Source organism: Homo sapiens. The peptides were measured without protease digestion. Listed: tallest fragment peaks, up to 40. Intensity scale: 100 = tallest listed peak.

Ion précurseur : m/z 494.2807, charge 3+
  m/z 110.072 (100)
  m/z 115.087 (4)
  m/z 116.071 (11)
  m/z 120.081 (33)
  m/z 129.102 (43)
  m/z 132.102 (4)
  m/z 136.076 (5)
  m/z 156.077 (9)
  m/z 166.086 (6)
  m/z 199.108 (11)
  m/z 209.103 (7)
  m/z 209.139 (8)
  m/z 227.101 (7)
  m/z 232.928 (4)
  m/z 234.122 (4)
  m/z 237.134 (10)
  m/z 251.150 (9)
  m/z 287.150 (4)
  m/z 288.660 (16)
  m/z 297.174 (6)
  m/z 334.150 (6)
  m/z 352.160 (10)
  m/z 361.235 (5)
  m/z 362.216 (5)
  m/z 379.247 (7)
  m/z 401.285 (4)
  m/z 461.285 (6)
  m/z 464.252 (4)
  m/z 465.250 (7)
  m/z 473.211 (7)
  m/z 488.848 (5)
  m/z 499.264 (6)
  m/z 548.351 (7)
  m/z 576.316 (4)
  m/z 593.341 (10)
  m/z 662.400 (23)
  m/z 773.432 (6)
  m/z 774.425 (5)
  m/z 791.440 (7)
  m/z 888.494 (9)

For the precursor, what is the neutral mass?
1479.820 Da, where the mass equals 3 times (m/z − 1.00728).

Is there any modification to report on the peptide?
No, nothing to report.

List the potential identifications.
KLHVDPENFRLL
Confidence in the match: high

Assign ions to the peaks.
110.072 immonium H, 120.081 immonium F, 662.400 y5, 288.660 b5-NH3++, 199.108 int PE-CO, 593.341 b5, 352.160 int HVD, 237.134 int HV, 251.150 int LH, 888.494 y7, 209.139 int HV-CO, 791.440 y6, 227.101 int PE, 548.351 y4, 379.247 b3, 297.174 b5++, 461.285 b4-NH3, 773.432 y6-H2O, 361.235 b3-H2O, 362.216 b3-NH3, 132.102 y1, 576.316 b5-NH3, 401.285 y3

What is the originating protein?
Hemoglobin subunit delta (HBD, P02042), residues 96 to 107 (other genes whose proteins hold it: 2).

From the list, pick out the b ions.
b3 and b5.

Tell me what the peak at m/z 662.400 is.
That's y5 at m/z 662.400, in other words the last 5 residues (NFRLL), charge 1+.

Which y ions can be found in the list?
y1, y3, y4, y5, y6 and y7.